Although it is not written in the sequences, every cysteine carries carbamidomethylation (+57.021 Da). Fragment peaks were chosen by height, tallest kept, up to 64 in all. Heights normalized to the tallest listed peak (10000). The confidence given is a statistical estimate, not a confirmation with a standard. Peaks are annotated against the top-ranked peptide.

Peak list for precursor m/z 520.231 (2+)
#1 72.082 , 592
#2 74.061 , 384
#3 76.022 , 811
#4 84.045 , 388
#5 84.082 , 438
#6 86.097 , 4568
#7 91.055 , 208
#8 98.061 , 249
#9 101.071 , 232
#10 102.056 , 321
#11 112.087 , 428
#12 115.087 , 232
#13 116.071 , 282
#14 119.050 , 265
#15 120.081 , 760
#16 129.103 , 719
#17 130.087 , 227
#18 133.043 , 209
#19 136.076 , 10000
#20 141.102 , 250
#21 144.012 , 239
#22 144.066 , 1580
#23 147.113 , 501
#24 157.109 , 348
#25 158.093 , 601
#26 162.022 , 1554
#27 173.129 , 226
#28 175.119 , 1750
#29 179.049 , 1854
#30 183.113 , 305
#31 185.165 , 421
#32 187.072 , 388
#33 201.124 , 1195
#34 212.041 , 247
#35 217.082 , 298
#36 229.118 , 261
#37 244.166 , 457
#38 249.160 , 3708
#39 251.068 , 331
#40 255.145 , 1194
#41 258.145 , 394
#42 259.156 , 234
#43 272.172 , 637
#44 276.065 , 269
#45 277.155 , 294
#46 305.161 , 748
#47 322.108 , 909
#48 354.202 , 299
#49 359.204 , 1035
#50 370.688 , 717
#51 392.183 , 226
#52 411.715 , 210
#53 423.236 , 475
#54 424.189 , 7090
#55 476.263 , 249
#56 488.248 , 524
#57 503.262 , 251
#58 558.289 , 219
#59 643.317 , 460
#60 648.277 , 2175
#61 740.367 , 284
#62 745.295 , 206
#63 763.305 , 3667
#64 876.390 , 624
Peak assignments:
175.12	y1 +R
272.17	y2 +P
359.20	y3 +S
488.25	y4 +E
648.28	y5 +C
763.31	y6 +D
876.39	y7 +L
277.16	b2 +YL
392.18	b3 +D
157.11	y1-H2O
158.09	y1-NH3
255.15	y2-NH3
745.30	y6-H2O
249.16	a2
201.12	internal LD-CO
217.08	internal ES
229.12	internal LD
276.07	internal DC
84.05	imm. E-H2O
86.10	imm. L/I
102.06	imm. E
112.09	imm. R-NH3
133.04	imm. C(cam)
136.08	imm. Y
Best match: YLDCESPR
How sure: 0.99
Alternative assignments: nothing close
Modified residues: only the fixed ones
Calculated monoisotopic mass: 1038.4440 Da
Bond coverage: 7 of 7
Neutral mass: 1038.447 Da

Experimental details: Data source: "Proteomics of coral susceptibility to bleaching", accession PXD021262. Conditions of this sample: organism: Montipora capitata; material: coral tissue and skeletal matrix. Digest: trypsin. Tandem mass spectra were obtained on Q Exactive by means of HCD fragmentation.